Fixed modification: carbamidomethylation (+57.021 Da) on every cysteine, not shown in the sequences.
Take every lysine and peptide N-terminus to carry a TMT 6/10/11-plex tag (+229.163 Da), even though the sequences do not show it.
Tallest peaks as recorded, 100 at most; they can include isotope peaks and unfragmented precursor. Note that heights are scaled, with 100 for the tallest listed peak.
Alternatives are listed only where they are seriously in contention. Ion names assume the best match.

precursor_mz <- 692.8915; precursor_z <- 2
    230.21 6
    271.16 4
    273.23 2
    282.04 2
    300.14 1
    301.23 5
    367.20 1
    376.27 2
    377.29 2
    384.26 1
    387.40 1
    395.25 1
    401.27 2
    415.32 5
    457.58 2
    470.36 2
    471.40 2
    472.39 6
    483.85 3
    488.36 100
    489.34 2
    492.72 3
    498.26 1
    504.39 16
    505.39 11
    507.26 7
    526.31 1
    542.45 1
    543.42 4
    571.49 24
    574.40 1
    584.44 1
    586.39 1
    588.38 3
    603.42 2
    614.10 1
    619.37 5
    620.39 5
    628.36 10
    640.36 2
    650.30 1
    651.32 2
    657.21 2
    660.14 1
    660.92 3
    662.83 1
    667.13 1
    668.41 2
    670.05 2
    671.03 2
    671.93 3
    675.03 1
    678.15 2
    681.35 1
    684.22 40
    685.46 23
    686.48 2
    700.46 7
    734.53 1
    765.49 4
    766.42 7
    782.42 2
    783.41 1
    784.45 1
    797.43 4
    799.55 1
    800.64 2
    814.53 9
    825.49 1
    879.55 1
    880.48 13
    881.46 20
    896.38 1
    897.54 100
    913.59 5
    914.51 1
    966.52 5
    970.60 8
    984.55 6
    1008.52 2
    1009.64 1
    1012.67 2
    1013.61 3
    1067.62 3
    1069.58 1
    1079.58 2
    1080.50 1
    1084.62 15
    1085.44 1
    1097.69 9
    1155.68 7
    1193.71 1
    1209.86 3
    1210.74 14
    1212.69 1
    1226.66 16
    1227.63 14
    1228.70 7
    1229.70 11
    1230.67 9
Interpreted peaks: 488.36 is y4, 700.46 is y6 +PD, 814.53 is y7 +N, 913.59 is y8 +V, 970.60 is y9 +G, 1084.62 is y10 +N, 301.23 is b1 +A, 415.32 is b2 +N, 472.39 is b3 +G, 571.49 is b4 +V, 685.46 is b5 +N, 782.42 is b6 +P, 897.54 is b7 +D, 984.55 is b8 +S, 1097.69 is b9 +L, 1210.74 is b10 +L, 271.16 is y2-NH3, 470.36 is y4-H2O, 797.43 is y7-NH3, 1067.62 is y10-NH3, 668.41 is b5-NH3, 765.49 is b6-NH3, 880.48 is b7-NH3, 966.52 is b8-H2O, 1079.58 is b9-H2O, 543.42 is a4, 684.22 is parent-H2O²⁺, 489.34 is y4 isotope, 686.48 is b5 isotope, 914.51 is y8 isotope, 1080.50 is b9-H2O isotope, 1085.44 is y10 isotope
Best candidate: ANGVNPDSLLR - confident
Modifications: only the fixed ones
Calculated mass: 1383.7673 Da
Explained intensity: 64%
From protein: Integrator complex subunit 2 (INTS2, Q9H0H0)
Precursor neutral mass: 1383.768 Da

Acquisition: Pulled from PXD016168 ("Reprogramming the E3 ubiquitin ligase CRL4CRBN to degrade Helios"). Taxon: Homo sapiens. Digestion of the proteins employed trypsin. Fragmentation was carried out by CID, with Orbitrap Fusion Lumos as the instrument. Fragment m/z values are accurate only to about 0.5.